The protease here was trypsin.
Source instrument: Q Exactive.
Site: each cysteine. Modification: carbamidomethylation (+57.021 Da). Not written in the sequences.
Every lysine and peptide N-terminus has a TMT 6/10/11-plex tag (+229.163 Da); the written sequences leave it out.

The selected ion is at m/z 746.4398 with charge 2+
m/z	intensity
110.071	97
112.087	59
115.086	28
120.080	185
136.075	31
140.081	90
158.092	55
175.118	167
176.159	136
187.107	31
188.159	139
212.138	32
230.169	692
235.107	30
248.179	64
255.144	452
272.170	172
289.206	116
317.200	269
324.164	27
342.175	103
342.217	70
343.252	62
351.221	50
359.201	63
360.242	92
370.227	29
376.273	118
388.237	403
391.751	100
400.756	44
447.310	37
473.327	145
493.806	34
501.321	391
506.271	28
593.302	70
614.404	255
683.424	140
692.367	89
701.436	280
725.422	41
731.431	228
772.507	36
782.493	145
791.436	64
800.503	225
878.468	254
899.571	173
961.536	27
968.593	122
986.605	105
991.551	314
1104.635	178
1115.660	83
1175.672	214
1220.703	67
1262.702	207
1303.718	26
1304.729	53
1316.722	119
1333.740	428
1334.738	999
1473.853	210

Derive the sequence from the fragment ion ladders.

Converting the precursor at m/z 746.4398 (2+) to neutral mass gives 1490.865 Da.

y series, C-terminal residue first, counted from water plus a proton (19.018):
y1 175.118: +156.100 = R
y2 272.170: +97.052 = P
y3 359.201: +87.031 = S
y4 506.271: +147.070 = F
y5 593.302: +87.031 = S
y6 692.367: +99.065 = V
y7 791.436: +99.069 = V
y8 878.468: +87.032 = S
y9 991.551: +113.083 = L/I
y10 1104.635: +113.084 = L/I
y11 1175.672: +71.037 = A
From the final y ion to the whole peptide (MH+): 316.20 = S with the terminal +229.16

b ladder (N-terminus first), start = proton (1.007):
b1 317.200: +316.193 = S with the terminal +229.16
b2 388.237: +71.037 = A
b3 501.321: +113.084 = L/I
b4 614.404: +113.083 = L/I
b5 701.436: +87.032 = S
b6 800.503: +99.067 = V
b7 899.571: +99.068 = V
b8 986.605: +87.034 = S
b10 1220.703: +234.098 = a gap, perhaps A + Y, or F + S, or H + P
Whole peptide (MH+, less water) minus the last b ion: 253.16 = a gap, perhaps P + R

This spectrum was matched to SAILSVVSFSPR, which has a computed mass of 1490.866 Da. Telling L from I takes more than these masses.

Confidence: 99%
Peaks accounted for: imm R-NH3 112.087; imm F 120.080; y(1)-NH3 158.092; y(1) 175.118; int(SV) 187.107; whole tag 230.169; int(SF) 235.107; y(2)-NH3 255.144; y(2) 272.170; a(1) 289.206; b(1) 317.200; y(3)-NH3 342.175; y(3) 359.201; a(2) 360.242; b(2)-H2O 370.227; b(2) 388.237; a(3) 473.327; b(3) 501.321; y(4) 506.271; y(5) 593.302; b(4) 614.404; b(5)-H2O 683.424; y(6) 692.367; b(5) 701.436; a(6) 772.507; b(6)-H2O 782.493; y(7) 791.436; b(6) 800.503; y(8) 878.468; b(7) 899.571; b(8)-H2O 968.593; b(8) 986.605; y(9) 991.551; y(10) 1104.635; b(9)-H2O 1115.660; y(11) 1175.672; b(10) 1220.703